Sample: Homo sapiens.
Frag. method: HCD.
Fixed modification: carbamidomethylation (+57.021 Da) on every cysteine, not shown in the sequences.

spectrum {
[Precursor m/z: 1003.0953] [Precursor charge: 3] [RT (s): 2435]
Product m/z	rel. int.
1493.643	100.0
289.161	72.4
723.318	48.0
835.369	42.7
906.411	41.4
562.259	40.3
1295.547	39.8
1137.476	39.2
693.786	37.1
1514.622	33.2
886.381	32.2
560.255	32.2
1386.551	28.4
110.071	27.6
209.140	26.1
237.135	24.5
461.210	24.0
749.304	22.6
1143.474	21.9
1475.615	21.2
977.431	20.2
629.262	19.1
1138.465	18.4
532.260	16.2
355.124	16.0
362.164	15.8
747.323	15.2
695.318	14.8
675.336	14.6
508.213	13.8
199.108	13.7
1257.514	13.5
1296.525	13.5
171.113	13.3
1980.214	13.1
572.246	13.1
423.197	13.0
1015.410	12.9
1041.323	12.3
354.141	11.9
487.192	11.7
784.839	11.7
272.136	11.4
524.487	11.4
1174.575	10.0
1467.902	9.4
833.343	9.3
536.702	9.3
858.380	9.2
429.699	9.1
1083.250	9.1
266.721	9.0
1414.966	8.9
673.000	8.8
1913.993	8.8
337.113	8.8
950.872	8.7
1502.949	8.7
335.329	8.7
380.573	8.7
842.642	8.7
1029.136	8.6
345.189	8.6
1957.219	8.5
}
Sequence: HVDAHYYEQNEQPTGTCAACITGDNR (99%)
Chemical formula: C123H183N39O46S2
Monoisotopic mass: 3006.2621 Da
Matched intensity: 77%
Protein: Adenosine kinase (ADK, P55263)
Position in protein: 124-149
Neutral mass: 3006.264 Da
Order taken from the database: H1-V2, D3-A4, P13-T14, G15-T16, G23-D24, N25-R26
Peak annotations: 1493.643 -> y14+; 289.161 -> y2+; 723.318 -> b6+; 835.369 -> y7+; 906.411 -> y8+; 562.259 -> y5+; 1295.547 -> y12+; 1137.476 -> y10+; 693.786 -> b11++; 1514.622 -> b12+; 886.381 -> b7+; 560.255 -> b5+; 1386.551 -> b11+; 110.071 -> immonium H; 209.140 -> a2+; 237.135 -> b2+; 461.210 -> y4+; 749.304 -> b12-NH3++; 1143.474 -> b9+; 1475.615 -> y14-H2O+; 977.431 -> y9+; 629.262 -> b10++; 532.260 -> a5+; 362.164 -> b6++; 747.323 -> y14++; 675.336 -> y6+; 508.213 -> b8++; 199.108 -> int(PT); 1257.514 -> b10+; 171.113 -> int(PT-CO); 572.246 -> b9++; 423.197 -> b4+; 1015.410 -> b8+; 487.192 -> int(DAHY); 272.136 -> y2-NH3+; 858.380 -> a7+